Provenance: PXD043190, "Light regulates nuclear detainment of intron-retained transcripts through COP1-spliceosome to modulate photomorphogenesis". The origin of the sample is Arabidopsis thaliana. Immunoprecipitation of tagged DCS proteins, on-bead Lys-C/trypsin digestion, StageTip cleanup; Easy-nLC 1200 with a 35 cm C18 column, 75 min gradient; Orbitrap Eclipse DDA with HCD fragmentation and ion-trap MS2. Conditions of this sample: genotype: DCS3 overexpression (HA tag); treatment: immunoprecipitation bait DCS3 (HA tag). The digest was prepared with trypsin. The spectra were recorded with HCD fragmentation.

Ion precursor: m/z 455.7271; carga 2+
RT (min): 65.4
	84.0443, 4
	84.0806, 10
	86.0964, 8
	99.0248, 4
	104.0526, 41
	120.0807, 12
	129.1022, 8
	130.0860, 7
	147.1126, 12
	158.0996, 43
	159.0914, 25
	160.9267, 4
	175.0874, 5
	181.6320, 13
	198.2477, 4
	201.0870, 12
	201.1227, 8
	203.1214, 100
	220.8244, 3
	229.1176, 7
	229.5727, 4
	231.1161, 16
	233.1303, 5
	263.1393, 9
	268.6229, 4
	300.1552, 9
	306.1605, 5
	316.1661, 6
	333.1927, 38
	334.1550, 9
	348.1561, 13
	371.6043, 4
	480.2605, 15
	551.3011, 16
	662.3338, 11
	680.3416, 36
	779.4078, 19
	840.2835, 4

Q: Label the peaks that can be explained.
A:
  147.1126 y1 +K
  333.1927 y2 +W
  480.2605 y3 +F
  551.3011 y4 +A
  680.3416 y5 +E
  779.4078 y6 +V
  231.1161 b2 +MV
  129.1022 y1-H2O
  130.0860 y1-NH3
  316.1661 y2-NH3
  662.3338 y5-H2O
  203.1214 a2
  201.0870 internal EA
  201.1227 internal VE-CO
  229.1176 internal VE
  300.1552 internal VEA
  306.1605 internal FW-CO
  334.1550 internal FW
  348.1561 internal EAF
  84.0443 imm(E-H2O)
  84.0806 imm(K-NH3)
  104.0526 imm(M)
  120.0807 imm(F)
  159.0914 imm(W)

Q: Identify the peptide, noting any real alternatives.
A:
  MVEAFWK	99%

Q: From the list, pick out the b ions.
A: b2.